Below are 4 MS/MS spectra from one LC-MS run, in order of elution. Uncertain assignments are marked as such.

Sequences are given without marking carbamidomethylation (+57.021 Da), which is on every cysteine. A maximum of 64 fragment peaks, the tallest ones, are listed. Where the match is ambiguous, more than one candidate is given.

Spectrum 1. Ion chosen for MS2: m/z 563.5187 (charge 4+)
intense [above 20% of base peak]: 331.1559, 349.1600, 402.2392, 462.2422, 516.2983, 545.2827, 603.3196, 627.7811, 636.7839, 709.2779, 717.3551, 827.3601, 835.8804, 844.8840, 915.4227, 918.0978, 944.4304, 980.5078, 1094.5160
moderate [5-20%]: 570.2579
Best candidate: HPNITPGTDSHDYVNSNLNR
Conf.: fairly high
Formula: C94H143N31O34 | Calculated monoisotopic mass: 2250.0414 Da | Measured neutral mass: 2250.046 Da
Marked peaks: {"331.16": "b3-H2O", "349.16": "b3", "402.24": "y3", "462.24": "b4", "516.30": "y4", "545.28": "b5-H2O", "570.26": "b11-H2O^2+", "603.32": "y5", "627.78": "b12-H2O^2+", "636.78": "b12^2+", "717.36": "b7", "835.88": "y15-H2O^2+", "844.88": "y15^2+", "915.42": "b9-H2O", "1094.52": "y9"}

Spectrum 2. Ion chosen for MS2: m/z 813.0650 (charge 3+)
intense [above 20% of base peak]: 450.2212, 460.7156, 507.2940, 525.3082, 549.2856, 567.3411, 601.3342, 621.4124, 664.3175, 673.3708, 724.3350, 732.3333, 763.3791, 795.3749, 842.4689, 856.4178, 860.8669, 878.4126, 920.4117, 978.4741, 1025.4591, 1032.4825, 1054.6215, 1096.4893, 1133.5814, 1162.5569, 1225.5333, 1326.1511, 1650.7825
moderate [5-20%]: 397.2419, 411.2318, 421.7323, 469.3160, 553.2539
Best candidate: AVFPSVIGAVDGVEAM(ox)DVDVDSTK
Conf.: fairly high
Formula: C105H169N25O39S | Calculated monoisotopic mass: 2436.1730 Da | Measured neutral mass: 2436.173 Da
Marked peaks: {"450.22": "y4", "525.31": "int. PSVIGA", "549.29": "y5", "601.33": "b6", "664.32": "y6", "763.38": "y7", "842.47": "b9", "878.41": "y8", "1025.46": "y9", "1032.48": "y10-CH4SO", "1096.49": "y10", "1225.53": "y11"}

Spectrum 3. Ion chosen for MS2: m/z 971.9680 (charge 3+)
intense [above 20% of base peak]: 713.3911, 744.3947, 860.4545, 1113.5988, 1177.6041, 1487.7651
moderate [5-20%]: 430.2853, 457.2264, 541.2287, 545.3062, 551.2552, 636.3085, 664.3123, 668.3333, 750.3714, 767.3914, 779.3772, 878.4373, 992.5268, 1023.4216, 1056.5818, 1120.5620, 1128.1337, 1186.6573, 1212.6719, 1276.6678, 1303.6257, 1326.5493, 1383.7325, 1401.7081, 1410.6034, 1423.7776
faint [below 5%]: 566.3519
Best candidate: no confident match
Measured neutral mass: 2912.882 Da

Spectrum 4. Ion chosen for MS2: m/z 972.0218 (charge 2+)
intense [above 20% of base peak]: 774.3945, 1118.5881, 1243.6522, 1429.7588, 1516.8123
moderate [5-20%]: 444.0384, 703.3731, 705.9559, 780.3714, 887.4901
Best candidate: AEIISSVDQLIAEADIQK
Conf.: fairly high
Formula: C84H143N21O31 | Calculated monoisotopic mass: 1942.0259 Da | Measured neutral mass: 1942.029 Da
Marked peaks: {"703.37": "y6", "774.39": "y7", "887.49": "y8", "1243.65": "y11", "1429.76": "y13", "1516.81": "y14"}

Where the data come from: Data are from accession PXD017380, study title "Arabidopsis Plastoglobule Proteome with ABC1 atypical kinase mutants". Material from Arabidopsis thaliana was analysed. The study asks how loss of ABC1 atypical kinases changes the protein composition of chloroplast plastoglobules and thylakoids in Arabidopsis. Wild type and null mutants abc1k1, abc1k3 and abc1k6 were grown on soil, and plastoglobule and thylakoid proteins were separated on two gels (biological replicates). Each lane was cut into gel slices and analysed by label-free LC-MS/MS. The sample: strain: Col-0; time: 2.5 weeks growth; medium: soil, 16 hour photoperiod. The proteins were cleaved with trypsin. Instrument: Q Exactive.